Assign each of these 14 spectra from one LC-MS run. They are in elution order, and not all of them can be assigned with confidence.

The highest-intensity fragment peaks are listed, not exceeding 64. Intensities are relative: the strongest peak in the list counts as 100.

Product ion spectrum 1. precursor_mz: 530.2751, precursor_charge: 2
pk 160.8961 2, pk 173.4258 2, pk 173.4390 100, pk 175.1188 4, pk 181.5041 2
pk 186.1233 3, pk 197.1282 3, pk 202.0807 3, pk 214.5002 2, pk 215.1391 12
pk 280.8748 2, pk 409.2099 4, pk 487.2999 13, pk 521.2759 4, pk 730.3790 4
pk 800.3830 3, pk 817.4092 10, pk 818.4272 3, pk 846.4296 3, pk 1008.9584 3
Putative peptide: ELSNEPSKR - fairly high, 90%
Modified residues: none | Elemental formula: C43H74N14O17 | Cleavages seen: 4 of 8 | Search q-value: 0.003
Annotation: y1 = 175.1188; a2 = 215.1391; y7++ = 409.2099; y4 = 487.2999; precursor-H2O++ = 521.2759; y6 = 730.3790; y7-NH3 = 800.3830; y7 = 817.4092

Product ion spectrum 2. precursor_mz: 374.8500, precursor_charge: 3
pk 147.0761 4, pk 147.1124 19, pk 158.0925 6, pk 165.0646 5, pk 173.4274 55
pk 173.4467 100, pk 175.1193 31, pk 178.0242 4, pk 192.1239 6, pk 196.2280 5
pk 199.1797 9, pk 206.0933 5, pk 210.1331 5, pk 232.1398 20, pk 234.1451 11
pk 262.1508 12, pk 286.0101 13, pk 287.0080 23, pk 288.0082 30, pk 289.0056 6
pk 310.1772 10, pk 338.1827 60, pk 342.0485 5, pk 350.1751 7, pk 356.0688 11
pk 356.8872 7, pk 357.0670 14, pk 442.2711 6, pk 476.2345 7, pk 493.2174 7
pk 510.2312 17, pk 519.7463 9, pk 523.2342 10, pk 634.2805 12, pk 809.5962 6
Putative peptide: not identified

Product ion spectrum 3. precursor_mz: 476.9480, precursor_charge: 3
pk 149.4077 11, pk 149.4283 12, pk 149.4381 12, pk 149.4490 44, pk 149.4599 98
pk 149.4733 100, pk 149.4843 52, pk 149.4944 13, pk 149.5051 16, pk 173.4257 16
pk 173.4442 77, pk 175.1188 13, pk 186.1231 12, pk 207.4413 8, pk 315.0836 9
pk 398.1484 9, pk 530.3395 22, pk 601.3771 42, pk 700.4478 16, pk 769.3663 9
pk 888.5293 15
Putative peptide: LGKNQSTVANKLR - fairly high, 90%
Modified residues: none | Elemental formula: C60H109N21O19 | Cleavages seen: 5 of 12 | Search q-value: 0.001
Annotation: y1 = 175.1188; y4 = 530.3395; y5 = 601.3771; y6 = 700.4478; y8 = 888.5293

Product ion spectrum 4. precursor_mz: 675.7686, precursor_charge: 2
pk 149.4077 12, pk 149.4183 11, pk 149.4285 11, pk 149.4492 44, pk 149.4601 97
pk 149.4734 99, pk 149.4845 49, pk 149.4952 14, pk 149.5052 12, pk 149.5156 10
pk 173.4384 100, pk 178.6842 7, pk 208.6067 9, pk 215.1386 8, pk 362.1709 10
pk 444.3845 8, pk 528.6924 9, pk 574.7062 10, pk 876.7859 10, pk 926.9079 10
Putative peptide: no confident match

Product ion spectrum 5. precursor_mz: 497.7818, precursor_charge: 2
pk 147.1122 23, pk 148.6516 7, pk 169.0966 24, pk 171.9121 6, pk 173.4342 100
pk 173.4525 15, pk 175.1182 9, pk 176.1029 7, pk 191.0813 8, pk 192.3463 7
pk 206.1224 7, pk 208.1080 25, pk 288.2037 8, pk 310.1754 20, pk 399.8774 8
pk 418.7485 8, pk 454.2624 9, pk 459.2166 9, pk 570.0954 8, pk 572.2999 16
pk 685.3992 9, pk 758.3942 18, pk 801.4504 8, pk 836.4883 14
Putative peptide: SAGKDIIYK - fairly high, 95%
Modified residues: none | Elemental formula: C45H75N11O14 | Cleavages seen: 6 of 8 | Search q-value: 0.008
Annotation: y1 = 147.1122; y2 = 310.1754; y7++ = 418.7485; y8++ = 454.2624; b5 = 459.2166; b6 = 572.2999; b7 = 685.3992; y7 = 836.4883

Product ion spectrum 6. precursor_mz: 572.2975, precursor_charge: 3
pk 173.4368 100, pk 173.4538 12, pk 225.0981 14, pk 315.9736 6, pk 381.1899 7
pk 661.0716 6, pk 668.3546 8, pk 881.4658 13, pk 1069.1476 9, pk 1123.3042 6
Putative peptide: SHGVPENIYKEAKDK - low, 60%
Annotation: b2 = 225.0981; b4 = 381.1899; y7 = 881.4658

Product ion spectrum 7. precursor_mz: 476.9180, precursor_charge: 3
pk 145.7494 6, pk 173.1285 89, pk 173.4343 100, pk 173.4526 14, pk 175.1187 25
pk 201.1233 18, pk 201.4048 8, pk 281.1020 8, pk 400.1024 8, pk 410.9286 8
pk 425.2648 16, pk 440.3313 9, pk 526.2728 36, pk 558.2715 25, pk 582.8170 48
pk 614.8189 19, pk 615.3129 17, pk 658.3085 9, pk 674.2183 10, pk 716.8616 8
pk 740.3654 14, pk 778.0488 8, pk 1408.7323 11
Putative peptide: SLISANM(ox)RDIHR - fairly high, 85%
Modified residues: oxidation on M7 | Elemental formula: C58H101N21O19S | Cleavages seen: 4 of 11 | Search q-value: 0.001
Annotation: a2 = 173.1285; y1 = 175.1187; b2 = 201.1233; y3 = 425.2648; y9-CH4SO++ = 526.2728; y9++ = 558.2715; y10-CH4SO++ = 582.8170; y10++ = 614.8189

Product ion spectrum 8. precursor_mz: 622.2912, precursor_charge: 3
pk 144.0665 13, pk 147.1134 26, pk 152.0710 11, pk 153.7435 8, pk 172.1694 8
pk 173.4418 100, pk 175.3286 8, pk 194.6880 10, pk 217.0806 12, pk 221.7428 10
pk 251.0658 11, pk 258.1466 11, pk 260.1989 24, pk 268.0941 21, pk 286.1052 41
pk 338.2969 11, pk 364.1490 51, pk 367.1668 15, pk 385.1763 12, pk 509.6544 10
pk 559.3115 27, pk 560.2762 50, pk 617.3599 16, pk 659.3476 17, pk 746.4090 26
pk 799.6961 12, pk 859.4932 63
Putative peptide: none found

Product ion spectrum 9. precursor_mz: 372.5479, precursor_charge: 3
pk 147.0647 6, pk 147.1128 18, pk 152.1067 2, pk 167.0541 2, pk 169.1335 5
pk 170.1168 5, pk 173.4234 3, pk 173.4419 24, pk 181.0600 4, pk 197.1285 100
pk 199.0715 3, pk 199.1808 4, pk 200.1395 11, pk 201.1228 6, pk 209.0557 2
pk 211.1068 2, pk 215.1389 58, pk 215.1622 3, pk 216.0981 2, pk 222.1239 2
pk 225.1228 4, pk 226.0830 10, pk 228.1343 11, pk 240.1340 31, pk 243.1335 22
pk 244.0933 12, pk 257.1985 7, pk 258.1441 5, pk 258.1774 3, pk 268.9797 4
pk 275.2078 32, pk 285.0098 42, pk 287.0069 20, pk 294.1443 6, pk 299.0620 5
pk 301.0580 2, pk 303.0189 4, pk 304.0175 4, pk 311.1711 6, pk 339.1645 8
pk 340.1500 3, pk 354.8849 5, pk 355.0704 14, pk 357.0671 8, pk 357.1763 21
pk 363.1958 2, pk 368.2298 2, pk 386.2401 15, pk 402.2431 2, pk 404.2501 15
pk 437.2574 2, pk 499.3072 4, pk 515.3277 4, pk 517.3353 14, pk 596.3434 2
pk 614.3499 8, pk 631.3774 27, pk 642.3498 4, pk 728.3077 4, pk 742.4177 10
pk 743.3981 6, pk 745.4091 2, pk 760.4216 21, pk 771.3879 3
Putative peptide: EILENLEKK - high, 99%
Modified residues: none | Elemental formula: C49H86N12O17 | Cleavages seen: 7 of 8 | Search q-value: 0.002
Annotation: y1 = 147.1128; a2 = 215.1389; b2-H2O = 225.1228; b2 = 243.1335; y2-H2O = 257.1985; y2 = 275.2078; int. LEN-H2O = 339.1645; int. LEN = 357.1763; y3-H2O = 386.2401; y3 = 404.2501; y7++ = 437.2574; y4 = 517.3353; y5-NH3 = 614.3499; y5 = 631.3774; y6-NH3 = 743.3981; y6 = 760.4216

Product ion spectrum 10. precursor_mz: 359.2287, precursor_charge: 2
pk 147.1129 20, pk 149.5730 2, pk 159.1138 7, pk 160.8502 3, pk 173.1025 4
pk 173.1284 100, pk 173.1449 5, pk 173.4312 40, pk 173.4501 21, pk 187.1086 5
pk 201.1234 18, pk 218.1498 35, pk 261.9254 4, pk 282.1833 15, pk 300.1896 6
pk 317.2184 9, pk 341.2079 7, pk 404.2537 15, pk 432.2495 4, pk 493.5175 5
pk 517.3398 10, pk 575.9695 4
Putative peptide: SLLSVAK - fairly high, 90%
Modified residues: none | Elemental formula: C32H60N8O10 | Cleavages seen: 5 of 6 | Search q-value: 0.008
Annotation: y1 = 147.1129; int. SV-CO = 159.1138; a2 = 173.1284; int. SV = 187.1086; b2 = 201.1234; y2 = 218.1498; y3-NH3 = 300.1896; y3 = 317.2184; y4 = 404.2537; y5 = 517.3398

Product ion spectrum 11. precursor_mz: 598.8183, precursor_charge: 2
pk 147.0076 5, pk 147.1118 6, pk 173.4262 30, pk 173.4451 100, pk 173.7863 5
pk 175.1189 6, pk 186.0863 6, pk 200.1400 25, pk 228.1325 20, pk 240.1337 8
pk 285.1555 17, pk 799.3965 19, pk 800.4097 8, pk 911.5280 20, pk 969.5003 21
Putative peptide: NLGISYSTVSR - fairly high, 85%
Modified residues: none | Elemental formula: C51H85N15O18 | Cleavages seen: 4 of 10 | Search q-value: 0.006
Annotation: y1 = 175.1189; a2 = 200.1400; b2 = 228.1325; b3 = 285.1555; y7 = 799.3965; y9 = 969.5003

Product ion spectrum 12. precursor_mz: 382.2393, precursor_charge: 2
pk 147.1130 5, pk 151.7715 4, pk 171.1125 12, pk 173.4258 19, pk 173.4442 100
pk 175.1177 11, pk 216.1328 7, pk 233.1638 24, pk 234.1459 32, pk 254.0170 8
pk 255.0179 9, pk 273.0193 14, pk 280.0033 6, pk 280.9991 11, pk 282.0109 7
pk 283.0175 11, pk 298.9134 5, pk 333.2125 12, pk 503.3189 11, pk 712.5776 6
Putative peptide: FLGLVSK - medium, 80%
Annotation: y1 = 147.1130; y2-H2O = 216.1328; a2 = 233.1638; y2 = 234.1459; y3 = 333.2125; y5 = 503.3189

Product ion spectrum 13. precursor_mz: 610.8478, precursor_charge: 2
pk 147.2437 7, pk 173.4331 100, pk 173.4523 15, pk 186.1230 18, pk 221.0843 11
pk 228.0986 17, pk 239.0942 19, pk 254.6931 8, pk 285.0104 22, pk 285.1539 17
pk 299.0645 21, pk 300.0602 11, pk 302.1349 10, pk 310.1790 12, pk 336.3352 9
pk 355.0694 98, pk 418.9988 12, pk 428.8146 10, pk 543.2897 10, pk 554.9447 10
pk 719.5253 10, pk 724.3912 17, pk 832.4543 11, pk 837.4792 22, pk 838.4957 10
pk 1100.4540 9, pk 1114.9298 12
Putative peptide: IGNVISVDLYK - fairly high, 85%
Modified residues: none | Elemental formula: C56H93N13O17 | Cleavages seen: 4 of 10 | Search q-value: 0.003
Annotation: b3 = 285.1539; y2 = 310.1790; y6 = 724.3912; y7 = 837.4792

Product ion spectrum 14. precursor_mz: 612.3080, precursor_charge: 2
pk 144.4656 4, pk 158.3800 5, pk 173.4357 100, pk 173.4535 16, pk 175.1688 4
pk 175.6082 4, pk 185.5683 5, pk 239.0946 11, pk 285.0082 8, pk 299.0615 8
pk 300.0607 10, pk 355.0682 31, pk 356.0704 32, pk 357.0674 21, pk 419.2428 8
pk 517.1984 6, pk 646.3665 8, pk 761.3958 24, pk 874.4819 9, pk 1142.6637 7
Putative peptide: EGYIDINPFR - fairly high, 90%
Modified residues: none | Elemental formula: C56H82N14O17 | Cleavages seen: 4 of 9 | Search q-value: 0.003
Annotation: y3 = 419.2428; y5 = 646.3665; y6 = 761.3958; y7 = 874.4819

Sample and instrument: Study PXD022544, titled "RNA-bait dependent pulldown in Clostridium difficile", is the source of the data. Biological source: Clostridioides difficile 630. Proteins were proteolysed with trypsin. Mass spectrometer Orbitrap Fusion, fragmentation HCD.